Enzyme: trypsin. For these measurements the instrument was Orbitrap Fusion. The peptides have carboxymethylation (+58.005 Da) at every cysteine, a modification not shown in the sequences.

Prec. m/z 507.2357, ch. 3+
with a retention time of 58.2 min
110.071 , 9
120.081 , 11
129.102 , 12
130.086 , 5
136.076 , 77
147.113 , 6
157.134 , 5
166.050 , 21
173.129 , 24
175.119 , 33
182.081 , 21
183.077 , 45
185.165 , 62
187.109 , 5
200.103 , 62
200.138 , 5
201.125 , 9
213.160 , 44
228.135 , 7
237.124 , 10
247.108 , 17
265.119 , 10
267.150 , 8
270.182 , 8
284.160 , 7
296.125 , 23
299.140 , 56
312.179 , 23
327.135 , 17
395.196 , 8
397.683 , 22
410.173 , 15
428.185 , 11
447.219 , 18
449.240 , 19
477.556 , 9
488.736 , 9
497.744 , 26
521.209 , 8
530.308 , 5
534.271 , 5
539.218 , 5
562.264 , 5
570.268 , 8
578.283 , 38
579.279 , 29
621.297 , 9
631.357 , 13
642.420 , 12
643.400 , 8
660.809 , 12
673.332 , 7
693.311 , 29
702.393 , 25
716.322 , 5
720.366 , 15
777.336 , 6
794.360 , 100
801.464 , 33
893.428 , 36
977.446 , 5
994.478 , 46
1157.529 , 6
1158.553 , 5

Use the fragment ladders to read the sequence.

Given a precursor m/z of 507.2357 and a charge of 3+, the neutral mass equals 1518.685 Da.

y ladder (C-terminus first), start = water + proton (19.018):
y1 175.119: +156.101 = R
y2 312.179: +137.060 = H
y3 449.240: +137.061 = H
y4 578.283: +129.043 = E
y5 693.311: +115.028 = D
y6 794.360: +101.049 = T
y7 893.428: +99.068 = V
y8 994.478: +101.050 = T
y9 1157.529: +163.051 = Y
From the final y ion to the full peptide (MH+): 362.16 = a gap, not read here

What the steps support is [362.16 Da]YTVTDEHHR; they leave the rest open.

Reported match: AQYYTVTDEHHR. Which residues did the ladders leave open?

The gap of 362.16 is AQY, calculated 362.159.
The whole peptide comes to 1518.685 Da, against 1518.685 measured.

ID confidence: 0.99
Peak assignments: [(110.07, "immonium H"), (136.08, "immonium Y"), (173.13, "internal TV-28"), (175.12, "y1"), (183.08, "b2-17"), (200.10, "b2"), (201.13, "internal TV"), (237.12, "internal YT-28"), (247.11, "internal YT-18"), (265.12, "internal YT"), (299.14, "internal YY-28"), (312.18, "y2"), (327.14, "internal YY"), (397.68, "y6^2"), (410.17, "internal YYT-18"), (428.19, "internal YYT"), (447.22, "y7^2"), (449.24, "y3"), (488.74, "y8-18^2"), (497.74, "y8^2"), (570.27, "y9-18^2"), (578.28, "y4"), (579.28, "y9^2"), (660.81, "y10^2"), (693.31, "y5"), (716.32, "y11-17^2"), (777.34, "y6-17"), (794.36, "y6"), (893.43, "y7"), (977.45, "y8-17"), (994.48, "y8"), (1157.53, "y9")]